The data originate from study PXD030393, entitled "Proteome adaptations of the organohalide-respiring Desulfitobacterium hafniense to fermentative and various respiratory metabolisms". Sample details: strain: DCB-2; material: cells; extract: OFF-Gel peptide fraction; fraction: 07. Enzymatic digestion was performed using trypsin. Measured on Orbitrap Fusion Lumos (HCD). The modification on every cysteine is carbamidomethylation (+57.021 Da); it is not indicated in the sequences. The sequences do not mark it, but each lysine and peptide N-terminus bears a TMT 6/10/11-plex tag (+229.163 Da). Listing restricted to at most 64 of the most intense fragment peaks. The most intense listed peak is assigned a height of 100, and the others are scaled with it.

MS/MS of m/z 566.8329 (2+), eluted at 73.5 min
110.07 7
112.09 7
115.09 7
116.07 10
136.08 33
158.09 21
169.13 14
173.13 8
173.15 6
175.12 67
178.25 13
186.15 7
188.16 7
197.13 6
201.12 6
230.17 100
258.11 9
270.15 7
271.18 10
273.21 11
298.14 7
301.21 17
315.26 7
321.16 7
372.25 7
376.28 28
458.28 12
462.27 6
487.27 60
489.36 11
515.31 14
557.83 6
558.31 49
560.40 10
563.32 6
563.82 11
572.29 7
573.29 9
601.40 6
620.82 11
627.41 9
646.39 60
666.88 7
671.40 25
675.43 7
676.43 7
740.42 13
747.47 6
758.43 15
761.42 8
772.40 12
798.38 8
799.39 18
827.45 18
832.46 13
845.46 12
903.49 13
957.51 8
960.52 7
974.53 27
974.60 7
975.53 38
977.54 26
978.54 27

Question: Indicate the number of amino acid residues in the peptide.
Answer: Length: 9 residues.

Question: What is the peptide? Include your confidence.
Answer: {"AADALSSLR": "very high"}

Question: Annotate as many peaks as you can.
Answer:
ion	m/z
immonium R-NH3	112.09
y1-NH3	158.09
internal-LS-CO	173.13
y1	175.12
internal-LS	201.12
intact tag	230.17
internal-ADA	258.11
y2-NH3	271.18
a1	273.21
b1	301.21
b2	372.25
y4	462.27
b3	487.27
precursor-H2O(2+)	557.83
b4	558.31
y6	646.39
b5	671.40
b6-H2O	740.42
b6	758.43
y7	761.42
b7-H2O	827.45
y8	832.46
b7	845.46

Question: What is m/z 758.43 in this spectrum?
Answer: Identity of m/z 758.43: b6 - the first 6 residues (AADALS), charge 1+.